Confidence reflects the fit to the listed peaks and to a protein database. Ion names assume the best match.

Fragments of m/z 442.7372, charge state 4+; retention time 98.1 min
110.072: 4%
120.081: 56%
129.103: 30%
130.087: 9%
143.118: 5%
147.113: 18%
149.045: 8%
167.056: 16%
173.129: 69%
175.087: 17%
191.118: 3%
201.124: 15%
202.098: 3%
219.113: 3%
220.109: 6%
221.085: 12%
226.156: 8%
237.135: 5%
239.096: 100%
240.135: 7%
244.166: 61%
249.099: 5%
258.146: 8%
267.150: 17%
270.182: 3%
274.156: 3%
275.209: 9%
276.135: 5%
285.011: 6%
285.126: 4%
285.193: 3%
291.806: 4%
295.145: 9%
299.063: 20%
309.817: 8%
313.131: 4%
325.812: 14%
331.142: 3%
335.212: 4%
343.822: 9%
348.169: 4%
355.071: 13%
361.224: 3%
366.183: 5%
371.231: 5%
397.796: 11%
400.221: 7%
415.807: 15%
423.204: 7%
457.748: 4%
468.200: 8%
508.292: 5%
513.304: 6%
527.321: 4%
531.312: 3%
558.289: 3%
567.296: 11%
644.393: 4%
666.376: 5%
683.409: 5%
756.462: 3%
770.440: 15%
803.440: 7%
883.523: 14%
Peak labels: 147.113: y1 +K, 275.209: y2 +K, 803.440: y6, 567.296: y8²⁺ +W[Oxidation]Q, 295.145: b2 +FF, 366.183: b3 +A, 423.204: b4 +G, 129.103: y1-H2O, 130.087: y1-NH3, 558.289: y8-H2O²⁺, 348.169: b3-H2O, 267.150: a2, 270.182: int GIV, 276.135: int FAG, 468.200: int W[Oxidation]QH, 110.072: immonium H, 120.081: immonium F
Sequences that fit:
- FFAGIVW[Oxidation]QHVYEKK (70%)
- something unlisted (30%)

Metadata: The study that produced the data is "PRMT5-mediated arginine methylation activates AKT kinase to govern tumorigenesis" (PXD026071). The origin of the sample is Homo sapiens. Recorded for this sample: strain: HEK293T; material: cells; genotype: HA-AKT1 overexpression; time: 48 h post transfection; extract: HA immunoprecipitation, AKT1 gel band. The peptides come from proteins digested with trypsin. Spectra were acquired by HCD fragmentation; the instrument was Orbitrap Fusion Lumos.